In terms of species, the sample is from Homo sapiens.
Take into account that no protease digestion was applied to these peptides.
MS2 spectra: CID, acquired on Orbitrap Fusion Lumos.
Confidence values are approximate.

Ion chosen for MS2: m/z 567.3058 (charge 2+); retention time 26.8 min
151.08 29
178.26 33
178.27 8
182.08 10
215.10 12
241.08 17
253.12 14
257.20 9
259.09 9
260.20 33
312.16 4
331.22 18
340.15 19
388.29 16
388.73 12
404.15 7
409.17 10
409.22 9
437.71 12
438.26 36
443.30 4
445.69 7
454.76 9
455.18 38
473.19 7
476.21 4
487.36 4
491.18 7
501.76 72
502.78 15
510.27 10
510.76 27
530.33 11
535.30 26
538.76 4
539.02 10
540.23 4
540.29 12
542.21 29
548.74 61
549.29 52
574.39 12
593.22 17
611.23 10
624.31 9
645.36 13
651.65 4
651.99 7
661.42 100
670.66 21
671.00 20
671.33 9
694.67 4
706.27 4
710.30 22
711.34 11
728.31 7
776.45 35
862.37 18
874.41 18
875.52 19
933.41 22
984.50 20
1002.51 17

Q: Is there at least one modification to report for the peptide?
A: None.

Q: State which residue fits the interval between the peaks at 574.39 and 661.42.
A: The gap amounts to 87.03; the matching residue is serine (S) at residue mass 87.03.

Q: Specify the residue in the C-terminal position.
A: L/I, that is, leucine or isoleucine.

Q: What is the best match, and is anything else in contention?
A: EEVDSSVKKI (confidence 99%)

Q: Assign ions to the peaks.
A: 260.20: y2; 388.29: y3; 487.36: y4; 574.39: y5; 661.42: y6; 331.22: y6(2+); 776.45: y7; 388.73: y7(2+); 875.52: y8; 438.26: y8(2+); 502.78: y9(2+); 259.09: b2; 473.19: b4; 874.41: b8; 437.71: b8(2+); 1002.51: b9; 501.76: b9(2+); 241.08: b2-H2O; 340.15: b3-H2O; 455.18: b4-H2O; 542.21: b5-H2O; 728.31: b7-H2O; 984.50: b9-H2O; 215.10: int VD; 257.20: int KK; 443.30: int SVKK